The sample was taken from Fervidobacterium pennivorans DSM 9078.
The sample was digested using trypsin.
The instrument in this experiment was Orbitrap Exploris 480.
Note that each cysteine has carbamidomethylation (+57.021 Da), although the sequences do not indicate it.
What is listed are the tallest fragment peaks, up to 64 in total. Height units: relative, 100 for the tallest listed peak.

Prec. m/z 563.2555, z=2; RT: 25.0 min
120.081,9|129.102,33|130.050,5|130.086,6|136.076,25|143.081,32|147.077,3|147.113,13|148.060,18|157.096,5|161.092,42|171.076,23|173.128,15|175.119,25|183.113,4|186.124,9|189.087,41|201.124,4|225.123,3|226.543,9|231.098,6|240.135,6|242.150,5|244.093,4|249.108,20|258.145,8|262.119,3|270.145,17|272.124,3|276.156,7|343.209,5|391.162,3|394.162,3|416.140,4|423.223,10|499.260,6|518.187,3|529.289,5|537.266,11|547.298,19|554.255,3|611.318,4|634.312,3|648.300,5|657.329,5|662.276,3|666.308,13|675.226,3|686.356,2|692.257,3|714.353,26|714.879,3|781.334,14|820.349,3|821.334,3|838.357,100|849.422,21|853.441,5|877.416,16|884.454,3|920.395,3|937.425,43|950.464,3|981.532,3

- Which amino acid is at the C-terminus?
  Lysine, written K.

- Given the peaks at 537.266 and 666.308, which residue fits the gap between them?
  Taking the difference yields 129.042, in agreement with glutamate (E), residue mass 129.043.

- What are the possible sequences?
  STVGDENFEK
How sure: 99%

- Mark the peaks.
  120.081 immonium F; 129.102 y1-H2O; 130.086 y1-NH3; 147.113 y1; 157.096 internal-VG; 161.092 a2; 171.076 b2-H2O; 173.128 internal-TV-CO; 183.113 internal-TV-H2O; 189.087 b2; 201.124 internal-TV; 244.093 internal-EN; 258.145 y2-H2O; 262.119 internal-NF; 270.145 b3-H2O; 272.124 internal-VGD; 276.156 y2; 391.162 internal-ENF; 416.140 internal-GDEN; 423.223 y3; 537.266 y4; 554.255 precursor-H2O²⁺; 648.300 y5-H2O; 666.308 y5; 781.334 y6; 820.349 y7-H2O; 821.334 y7-NH3; 838.357 y7; 920.395 y8-NH3; 937.425 y8

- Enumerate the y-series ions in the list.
  y1, y2, y3, y4, y5, y6, y7 and y8.